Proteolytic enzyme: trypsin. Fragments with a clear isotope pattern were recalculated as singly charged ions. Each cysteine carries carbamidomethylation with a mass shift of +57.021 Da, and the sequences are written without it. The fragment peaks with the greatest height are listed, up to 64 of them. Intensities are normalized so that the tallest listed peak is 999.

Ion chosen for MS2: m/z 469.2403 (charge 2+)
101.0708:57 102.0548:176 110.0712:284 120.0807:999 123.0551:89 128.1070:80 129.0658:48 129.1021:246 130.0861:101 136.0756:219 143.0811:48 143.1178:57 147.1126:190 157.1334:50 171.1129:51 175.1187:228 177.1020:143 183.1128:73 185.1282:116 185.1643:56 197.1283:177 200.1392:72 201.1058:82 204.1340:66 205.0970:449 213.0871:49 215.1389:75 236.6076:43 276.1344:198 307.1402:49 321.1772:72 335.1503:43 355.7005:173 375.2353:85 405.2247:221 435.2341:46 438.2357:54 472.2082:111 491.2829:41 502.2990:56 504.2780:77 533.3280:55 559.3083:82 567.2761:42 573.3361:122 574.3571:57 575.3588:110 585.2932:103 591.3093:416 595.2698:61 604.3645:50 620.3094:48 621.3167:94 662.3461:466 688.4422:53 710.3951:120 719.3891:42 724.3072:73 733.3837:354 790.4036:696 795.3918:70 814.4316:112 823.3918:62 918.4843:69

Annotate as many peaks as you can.
y1 +R at 175.1187 | y3 +SL at 375.2353 | y4 +E at 504.2780 | y5 +S at 591.3093 | y6 +A at 662.3461 | y7 +A at 733.3837 | y8 +G at 790.4036 | b2 +FG at 205.0970 | b3 +A at 276.1344 | a2 at 177.1020 | int(GA-CO) at 101.0708 | int(GA) at 129.0658 | int(AA) at 143.0811 | E immonium at 102.0548 | F immonium at 120.0807

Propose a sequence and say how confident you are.
FGAASESLR (99%)

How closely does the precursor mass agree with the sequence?
m/z (calc) = 469.2405; error = -0.5 ppm.

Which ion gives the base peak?
That's F immonium at m/z 120.0807, in other words the immonium ion of phenylalanine.